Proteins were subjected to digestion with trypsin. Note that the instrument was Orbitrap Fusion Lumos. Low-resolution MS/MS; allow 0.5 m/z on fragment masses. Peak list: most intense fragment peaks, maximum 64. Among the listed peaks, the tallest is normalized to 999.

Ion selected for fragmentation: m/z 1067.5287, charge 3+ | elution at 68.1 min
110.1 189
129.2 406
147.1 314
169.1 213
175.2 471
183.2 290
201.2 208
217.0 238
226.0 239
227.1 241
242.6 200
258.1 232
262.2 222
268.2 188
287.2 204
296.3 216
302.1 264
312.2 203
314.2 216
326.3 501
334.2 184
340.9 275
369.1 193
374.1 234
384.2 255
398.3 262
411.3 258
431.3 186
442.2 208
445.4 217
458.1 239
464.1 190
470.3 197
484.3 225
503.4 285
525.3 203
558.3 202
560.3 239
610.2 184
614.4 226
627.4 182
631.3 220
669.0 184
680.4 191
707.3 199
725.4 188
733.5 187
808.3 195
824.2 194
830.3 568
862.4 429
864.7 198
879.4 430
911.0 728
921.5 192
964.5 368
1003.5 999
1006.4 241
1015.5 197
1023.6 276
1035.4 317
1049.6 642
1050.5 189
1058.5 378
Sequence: not identified
Observed mass: 3199.564 Da